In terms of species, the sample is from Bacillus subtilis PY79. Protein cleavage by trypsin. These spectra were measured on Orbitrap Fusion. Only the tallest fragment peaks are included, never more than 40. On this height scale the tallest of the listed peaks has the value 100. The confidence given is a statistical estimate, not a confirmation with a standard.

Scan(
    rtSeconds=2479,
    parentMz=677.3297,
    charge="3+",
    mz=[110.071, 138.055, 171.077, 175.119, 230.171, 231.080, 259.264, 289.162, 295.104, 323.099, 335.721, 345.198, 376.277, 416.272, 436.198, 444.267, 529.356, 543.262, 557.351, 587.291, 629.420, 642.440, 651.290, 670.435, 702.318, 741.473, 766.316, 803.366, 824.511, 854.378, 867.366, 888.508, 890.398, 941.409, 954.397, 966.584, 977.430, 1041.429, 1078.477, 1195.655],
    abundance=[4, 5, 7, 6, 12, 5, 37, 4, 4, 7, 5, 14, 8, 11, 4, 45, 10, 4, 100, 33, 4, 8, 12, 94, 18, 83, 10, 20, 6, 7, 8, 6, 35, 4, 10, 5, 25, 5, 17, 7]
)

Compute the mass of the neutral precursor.
Result 2028.967 Da; calc: (m/z − 1.00728) × 3.

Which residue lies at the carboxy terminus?
Arginine, R.

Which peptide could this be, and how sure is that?
(tmt)-DVILAM(ox)TSSTDSQM(ox)NR (99%)

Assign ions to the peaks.
175.119 y(1)
230.171 intact tag
289.162 y(2)
345.198 b(1)
416.272 a(2)
436.198 y(3)
444.267 b(2)
529.356 a(3)
557.351 b(3)
587.291 y(5)-64
642.440 a(4)
651.290 y(5)
670.435 b(4)
702.318 y(6)-64
741.473 b(5)
766.316 y(6)
803.366 y(7)-64
824.511 b(6)-64
867.366 y(7)
888.508 b(6)
890.398 y(8)-64
954.397 y(8)
977.430 y(9)-64
1041.429 y(9)
1078.477 y(10)-64

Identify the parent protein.
Purine nucleoside phosphorylase DeoD-type (deoD, O34925), residues 102 to 117.

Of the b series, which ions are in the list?
b1, b2, b3, b4, b5 and b6.

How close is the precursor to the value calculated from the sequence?
The m/z should be 677.3292 in theory, so the error is +0.7 ppm.

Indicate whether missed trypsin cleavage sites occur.
Zero missed sites.